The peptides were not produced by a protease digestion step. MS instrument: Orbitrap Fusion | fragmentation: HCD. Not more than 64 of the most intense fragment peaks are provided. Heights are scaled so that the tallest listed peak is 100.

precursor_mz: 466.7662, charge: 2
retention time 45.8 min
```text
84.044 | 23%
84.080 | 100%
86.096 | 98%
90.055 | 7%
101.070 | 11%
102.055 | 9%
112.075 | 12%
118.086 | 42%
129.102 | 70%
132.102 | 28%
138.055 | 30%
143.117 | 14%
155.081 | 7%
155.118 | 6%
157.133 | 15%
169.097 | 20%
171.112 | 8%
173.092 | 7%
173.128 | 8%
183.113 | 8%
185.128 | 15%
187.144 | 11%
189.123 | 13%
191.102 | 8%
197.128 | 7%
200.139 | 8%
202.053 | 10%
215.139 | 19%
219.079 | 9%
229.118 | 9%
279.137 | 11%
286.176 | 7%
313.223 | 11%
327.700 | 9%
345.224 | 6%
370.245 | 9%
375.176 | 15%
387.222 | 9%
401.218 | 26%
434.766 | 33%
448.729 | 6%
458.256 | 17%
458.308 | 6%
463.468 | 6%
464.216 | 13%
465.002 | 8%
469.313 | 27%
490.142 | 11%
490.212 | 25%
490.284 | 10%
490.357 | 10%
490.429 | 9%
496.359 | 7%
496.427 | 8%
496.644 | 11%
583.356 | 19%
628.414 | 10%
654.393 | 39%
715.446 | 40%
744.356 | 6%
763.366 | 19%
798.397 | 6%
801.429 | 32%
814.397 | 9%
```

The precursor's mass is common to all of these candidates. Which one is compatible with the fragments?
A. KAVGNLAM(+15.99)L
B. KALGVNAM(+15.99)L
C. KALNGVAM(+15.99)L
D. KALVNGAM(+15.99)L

Pick B, KALGVNAM(+15.99)L. Looking at matched b and y ions, we get 8 for A, 12 for B, 9 for C and 9 for D.

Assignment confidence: 99%
Fragment assignments: [(84.080, "K-NH3 immonium"), (86.096, "L/I immonium"), (132.102, "y1"), (183.113, "b2-NH3"), (200.139, "b2"), (215.139, "y2-CH4SO"), (279.137, "y2"), (286.176, "y3-CH4SO"), (313.223, "b3"), (327.700, "b7^2+"), (370.245, "b4"), (401.218, "b8^2+"), (434.766, "precursor-CH4SO^2+"), (458.256, "precursor-NH3^2+"), (464.216, "y4"), (469.313, "b5"), (583.356, "b6"), (654.393, "b7"), (801.429, "b8")]